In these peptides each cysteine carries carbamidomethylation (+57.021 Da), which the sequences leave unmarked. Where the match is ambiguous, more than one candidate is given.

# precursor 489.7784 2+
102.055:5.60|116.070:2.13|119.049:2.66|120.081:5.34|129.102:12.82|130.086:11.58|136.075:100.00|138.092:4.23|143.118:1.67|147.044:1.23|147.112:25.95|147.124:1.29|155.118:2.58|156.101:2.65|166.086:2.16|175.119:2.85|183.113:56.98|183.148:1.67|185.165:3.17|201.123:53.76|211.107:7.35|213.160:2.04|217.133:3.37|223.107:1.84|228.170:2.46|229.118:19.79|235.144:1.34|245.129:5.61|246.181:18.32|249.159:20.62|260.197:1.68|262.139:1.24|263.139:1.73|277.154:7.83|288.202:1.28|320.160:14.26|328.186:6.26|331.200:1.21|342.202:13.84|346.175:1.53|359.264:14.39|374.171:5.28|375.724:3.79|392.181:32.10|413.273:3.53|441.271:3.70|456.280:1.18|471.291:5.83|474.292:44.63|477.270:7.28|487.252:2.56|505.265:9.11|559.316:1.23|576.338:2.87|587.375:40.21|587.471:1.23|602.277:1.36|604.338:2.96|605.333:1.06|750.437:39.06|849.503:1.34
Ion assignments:
147.112  y1+
246.181  y2+
359.264  y3+
474.292  y4+
587.375  y5+
750.437  y6+
375.724  y6++
849.503  y7+
229.118  b2+
392.181  b3+
505.265  b4+
129.102  y1-H2O+
130.086  y1-NH3+
228.170  y2-H2O+
456.280  y4-H2O+
211.107  b2-H2O+
374.171  b3-H2O+
487.252  b4-H2O+
602.277  b5-H2O+
102.055  a1+
201.123  a2+
477.270  a4+
185.165  LV-CO internal
213.160  LV internal
235.144  VY-CO internal
249.159  YL-CO internal
263.139  VY internal
277.154  YL internal
328.186  DLV internal
342.202  LDL internal
441.271  LDLV internal
136.075  Y immonium
Best candidate: EVYLDLVK
Estimated confidence: confident
Modified residues: none; Elemental formula: C46H75N9O14; Monoisotopic mass: 977.5433 Da; Precursor error: -1.1 ppm; Matched intensity: 79%; Cleavages seen: 7 of 7; Organism: Homo sapiens

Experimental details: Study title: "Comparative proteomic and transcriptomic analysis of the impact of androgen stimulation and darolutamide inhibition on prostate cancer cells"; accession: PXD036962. Sample from Homo sapiens. Sample details: strain: VCaP; material: prostate cancer cell line. Proteolysis was carried out with trypsin. Fragment spectra were generated by HCD and measured on Q Exactive Plus.